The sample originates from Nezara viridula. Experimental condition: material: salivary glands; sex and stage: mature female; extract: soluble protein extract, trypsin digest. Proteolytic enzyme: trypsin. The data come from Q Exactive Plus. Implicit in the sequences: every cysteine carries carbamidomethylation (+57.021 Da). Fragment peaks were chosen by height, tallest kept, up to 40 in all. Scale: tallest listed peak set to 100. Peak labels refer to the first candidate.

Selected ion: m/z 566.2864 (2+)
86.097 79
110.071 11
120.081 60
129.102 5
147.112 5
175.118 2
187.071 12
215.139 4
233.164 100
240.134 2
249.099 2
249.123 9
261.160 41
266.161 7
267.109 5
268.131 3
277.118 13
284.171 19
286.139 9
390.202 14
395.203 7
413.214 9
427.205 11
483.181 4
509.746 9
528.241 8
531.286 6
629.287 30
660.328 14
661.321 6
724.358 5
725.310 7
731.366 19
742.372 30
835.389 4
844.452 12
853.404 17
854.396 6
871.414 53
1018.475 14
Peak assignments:
- y1+, 147.112
- y2+, 284.171
- y3+, 413.214
- y4+, 528.241
- y5+, 629.287
- y6+, 742.372
- y7+, 871.414
- y8+, 1018.475
- y8++, 509.746
- b2+, 261.160
- b3+, 390.202
- y1-H2O+, 129.102
- y2-H2O+, 266.161
- y3-H2O+, 395.203
- y6-H2O+, 724.358
- y7-H2O+, 853.404
- y7-H2O++, 427.205
- a2+, 233.164
- internal-IT, 215.139
- internal-EH-H2O, 249.099
- internal-FE-CO, 249.123
- internal-EH, 267.109
- internal-FE, 277.118
- internal-TDEH, 483.181
- Imm-L/I, 86.097
- Imm-H, 110.071
- Imm-F, 120.081
Peptide candidates: {"LFEITDEHK": "99%"}
Monoisotopic mass: 1130.5608 Da
Mass error: -2.2 ppm
Neutral mass: 1130.558 Da
Order not shown by the fragments: none